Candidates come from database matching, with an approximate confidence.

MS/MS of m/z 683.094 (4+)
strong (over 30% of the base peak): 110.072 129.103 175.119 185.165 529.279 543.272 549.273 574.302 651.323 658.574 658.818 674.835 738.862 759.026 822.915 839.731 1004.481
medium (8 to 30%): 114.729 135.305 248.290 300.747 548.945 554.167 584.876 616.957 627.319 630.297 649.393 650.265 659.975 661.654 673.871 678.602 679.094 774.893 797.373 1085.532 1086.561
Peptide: VLKDHEPEHPAAEEEHEHVVRNK
Est. probability: 90%
Modified residues: none
Chemical formula: C117H181N37O39
Monoisotopic mass: 2728.3317 Da
Share of listed intensity explained: 47%
Bonds covered: 7 of 22
Source protein: Ribosome hibernation promoting factor (hpf, A0A8S0XUT2)
Position in protein: 100-122
Measured neutral mass: 2728.347 Da
Fragment ions: H immonium 110.072; y1-H2O 129.103; a2 185.165; b9²⁺ 543.272; y14³⁺ 548.945; y9²⁺ 574.302; b16³⁺ 616.957; b11²⁺ 627.319; b17³⁺ 659.975; y12²⁺ 738.862; y14²⁺ 822.915; y21³⁺ 839.731; y17²⁺ 1004.481; b9 1085.532

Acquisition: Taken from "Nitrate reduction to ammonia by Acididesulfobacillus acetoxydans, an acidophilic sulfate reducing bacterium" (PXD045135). The sample analysed here came from Acididesulfobacillus acetoxydans. Recorded for this sample: strain: DSM 29876; material: cells; medium: anoxic basal medium with glycerol and yeast extract; time: mid-exponential phase; treatment: sulfate as electron acceptor (20 mM sulfate). Digestion of the proteins employed trypsin. For these measurements the instrument was Orbitrap Exploris 480 and fragmentation was done by HCD.